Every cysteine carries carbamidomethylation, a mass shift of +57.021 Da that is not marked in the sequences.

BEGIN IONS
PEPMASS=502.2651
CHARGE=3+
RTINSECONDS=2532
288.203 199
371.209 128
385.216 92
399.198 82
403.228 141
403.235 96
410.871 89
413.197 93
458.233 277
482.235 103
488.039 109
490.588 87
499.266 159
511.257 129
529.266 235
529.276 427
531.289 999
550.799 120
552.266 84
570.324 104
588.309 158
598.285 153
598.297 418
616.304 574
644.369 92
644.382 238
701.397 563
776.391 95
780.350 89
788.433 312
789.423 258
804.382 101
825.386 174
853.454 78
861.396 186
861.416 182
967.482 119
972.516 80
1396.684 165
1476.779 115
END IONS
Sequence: RVN(deam)SASTSGLQDLR, probability 95%
Precursor error: +6.2 ppm
Share of listed intensity explained: 62%
Backbone bonds with an ion: 10 of 13
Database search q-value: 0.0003
Protein match: Internal (Core) protein (A0A6M4B765)
Position in protein: 32-45
Measured neutral mass: 1503.773 Da
Assigned peaks:
| m/z | ion |
|---|---|
| 288.203 | y2 |
| 371.209 | b3 |
| 385.216 | y3-H2O |
| 403.228 | y3 |
| 458.233 | b4 |
| 511.257 | b5-H2O |
| 529.276 | b5 |
| 531.289 | y4 |
| 588.309 | a6 |
| 598.297 | b6-H2O |
| 616.304 | b6 |
| 644.369 | y5 |
| 701.397 | y6 |
| 776.391 | a8 |
| 788.433 | y7 |
| 804.382 | b8 |
| 861.396 | b9 |

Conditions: The protease used was trypsin. Acquisition instrument: timsTOF HT.